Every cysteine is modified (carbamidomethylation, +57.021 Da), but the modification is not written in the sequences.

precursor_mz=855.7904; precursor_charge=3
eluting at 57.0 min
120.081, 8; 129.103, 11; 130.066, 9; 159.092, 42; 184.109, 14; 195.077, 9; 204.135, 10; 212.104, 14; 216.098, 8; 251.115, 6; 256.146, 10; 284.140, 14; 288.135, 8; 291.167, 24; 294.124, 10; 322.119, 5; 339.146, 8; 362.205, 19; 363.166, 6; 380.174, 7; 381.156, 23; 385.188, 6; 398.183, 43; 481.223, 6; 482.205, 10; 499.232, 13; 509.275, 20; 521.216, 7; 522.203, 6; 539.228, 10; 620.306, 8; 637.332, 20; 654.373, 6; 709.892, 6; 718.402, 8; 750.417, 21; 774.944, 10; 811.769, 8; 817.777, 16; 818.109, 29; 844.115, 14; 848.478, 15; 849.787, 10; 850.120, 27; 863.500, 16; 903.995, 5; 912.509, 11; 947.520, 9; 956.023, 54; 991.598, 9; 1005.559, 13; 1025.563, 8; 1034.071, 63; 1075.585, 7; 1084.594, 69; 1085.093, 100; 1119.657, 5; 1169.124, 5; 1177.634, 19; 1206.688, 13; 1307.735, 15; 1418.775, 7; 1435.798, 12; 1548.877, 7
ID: NPWTGVSQFLQTSQKIIQFASGK - 99%
Calculated mass: 2564.3387 Da
Error: +4.1 ppm
Measured neutral mass: 2564.349 Da
Order not shown by the fragments: G22-K23
Fragment ions: 120.081 F immonium | 129.103 y1-H2O | 159.092 W immonium | 184.109 a2 | 195.077 b2-NH3 | 204.135 y2 | 212.104 b2 | 216.098 SQ internal | 256.146 PW-CO internal | 284.140 PW internal | 288.135 WT internal | 291.167 y3 | 362.205 y4 | 363.166 SQF internal | 380.174 b3-H2O | 381.156 b3-NH3 | 385.188 PWT internal | 398.183 b3 | 481.223 b4-H2O | 482.205 b4-NH3 | 499.232 b4 | 509.275 y5 | 539.228 b5-NH3 | 620.306 y6-NH3 | 637.332 y6 | 654.373 y12 2+ | 709.892 y13-NH3 2+ | 718.402 y13 2+ | 750.417 y7 | 774.944 y14 2+ | 817.777 y22 3+ | 818.109 y22 3+ iso1 | 848.478 y15 2+ | 849.787 precursor-H2O 3+ | 850.120 precursor-NH3 3+ | 863.500 y8 | 903.995 y16-NH3 2+ | 912.509 y16 2+ | 956.023 y17 2+ | 991.598 y9 | 1005.559 y18 2+ | 1025.563 y19-NH3 2+ | 1034.071 y19 2+ | 1075.585 y20-H2O 2+ | 1084.594 y20 2+ | 1085.093 y20 2+ iso1 | 1119.657 y10 | 1169.124 y21-NH3 2+ | 1177.634 y21 2+ | 1206.688 y11 | 1307.735 y12 | 1418.775 y13-NH3 | 1435.798 y13 | 1548.877 y14

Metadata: Sampled organism(s): Homo sapiens. Digestion enzyme: trypsin. Tandem mass spectra were obtained by HCD.